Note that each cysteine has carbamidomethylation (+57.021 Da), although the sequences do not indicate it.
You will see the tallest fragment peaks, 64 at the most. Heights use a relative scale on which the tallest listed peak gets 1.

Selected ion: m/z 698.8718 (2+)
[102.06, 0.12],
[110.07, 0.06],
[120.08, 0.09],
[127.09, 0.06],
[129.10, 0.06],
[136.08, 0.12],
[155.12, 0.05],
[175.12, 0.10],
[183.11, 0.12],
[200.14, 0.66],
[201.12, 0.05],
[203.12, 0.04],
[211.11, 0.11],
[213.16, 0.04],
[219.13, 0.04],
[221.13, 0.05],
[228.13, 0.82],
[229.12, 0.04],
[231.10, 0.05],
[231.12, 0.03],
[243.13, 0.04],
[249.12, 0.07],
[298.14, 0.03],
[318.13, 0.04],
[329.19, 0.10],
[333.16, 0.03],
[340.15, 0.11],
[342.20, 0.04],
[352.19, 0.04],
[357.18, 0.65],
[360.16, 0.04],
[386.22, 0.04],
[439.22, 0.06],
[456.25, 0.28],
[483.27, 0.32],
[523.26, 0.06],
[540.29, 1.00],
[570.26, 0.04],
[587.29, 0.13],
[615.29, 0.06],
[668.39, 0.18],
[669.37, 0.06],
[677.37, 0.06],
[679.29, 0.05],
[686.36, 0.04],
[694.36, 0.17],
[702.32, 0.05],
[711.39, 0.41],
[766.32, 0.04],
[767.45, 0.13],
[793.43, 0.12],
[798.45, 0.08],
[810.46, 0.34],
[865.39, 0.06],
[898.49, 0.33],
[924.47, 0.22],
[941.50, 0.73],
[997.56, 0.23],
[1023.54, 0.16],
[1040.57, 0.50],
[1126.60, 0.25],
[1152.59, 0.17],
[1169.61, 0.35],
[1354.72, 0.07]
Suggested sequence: NLEVMVK[Carbamyl]GPGPGR
Probability: 0.90
Chemical formula: C59H101N19O18S
Calculated monoisotopic mass: 1395.7293 Da
Intensity explained: 76%
Bonds covered: 10 of 12
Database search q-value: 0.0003
Source protein: Small ribosomal subunit protein uS11 (rpsK, A0A0M3EZB3)
Order taken from the database: N1-L2, P11-G12
Identified fragments: 102.06 Imm-E; 175.12 y1; 200.14 a2; 201.12 internal-EV-CO; 203.12 internal-VM-CO; 211.11 b2-NH3; 228.13 b2; 229.12 internal-EV; 231.12 internal-VM; 243.13 internal-LE; 329.19 y3; 340.15 b3-NH3; 342.20 internal-LEV; 357.18 b3; 360.16 internal-EVM; 386.22 y4; 439.22 b4-NH3; 456.25 b4; 483.27 y5; 523.26 y6-NH3; 540.29 y6; 570.26 b5-NH3; 587.29 b5; 686.36 b6; 694.36 y7-NH3; 711.39 y7; 793.43 y8-NH3; 810.46 y8; 924.47 y9-NH3; 941.50 y9; 1023.54 y10-NH3; 1040.57 y10; 1152.59 y11-NH3; 1169.61 y11

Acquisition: Derived from Enterobacter cloacae. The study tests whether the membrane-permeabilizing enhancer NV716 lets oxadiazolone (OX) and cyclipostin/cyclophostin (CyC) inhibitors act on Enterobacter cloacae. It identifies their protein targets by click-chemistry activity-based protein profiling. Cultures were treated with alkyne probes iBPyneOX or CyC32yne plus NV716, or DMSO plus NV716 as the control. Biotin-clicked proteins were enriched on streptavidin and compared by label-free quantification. The protein sample was treated with trypsin for digestion. Mass spectrometer: Q Exactive Plus. Peaks come from MaxQuant's processed lists, in which most multiply charged fragments are given as 1+.